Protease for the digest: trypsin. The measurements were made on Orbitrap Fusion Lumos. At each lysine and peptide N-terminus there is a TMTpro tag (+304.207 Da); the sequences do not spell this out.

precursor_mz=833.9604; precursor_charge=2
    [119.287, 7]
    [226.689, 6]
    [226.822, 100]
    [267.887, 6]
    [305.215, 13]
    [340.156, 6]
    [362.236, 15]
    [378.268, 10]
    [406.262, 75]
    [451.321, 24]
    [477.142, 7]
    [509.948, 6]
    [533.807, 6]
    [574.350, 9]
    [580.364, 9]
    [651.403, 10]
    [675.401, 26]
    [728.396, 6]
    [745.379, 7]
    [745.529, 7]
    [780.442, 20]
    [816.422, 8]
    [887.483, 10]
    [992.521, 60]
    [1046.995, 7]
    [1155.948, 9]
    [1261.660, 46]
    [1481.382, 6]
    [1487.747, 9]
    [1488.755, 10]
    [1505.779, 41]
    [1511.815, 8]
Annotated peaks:
mz,ion
451.321,y1
580.364,y2
651.403,y3
780.442,y4
992.521,y6
1261.660,y9
406.262,b1
574.350,b3
675.401,b4
887.483,b6
378.268,a1
305.215,whole tag
Sequence: TPATPDQ[+0.9840]AEK (confidence 0.99)
Modifications: deamidation on Q7
Molecular formula: C60[13C]14H121N13[15N]4O25
Share of listed intensity explained: 53%
Cleavages seen: 7 of 9
Measured neutral mass: 1665.906 Da
Order not shown by the fragments: P2-A3, P5-D6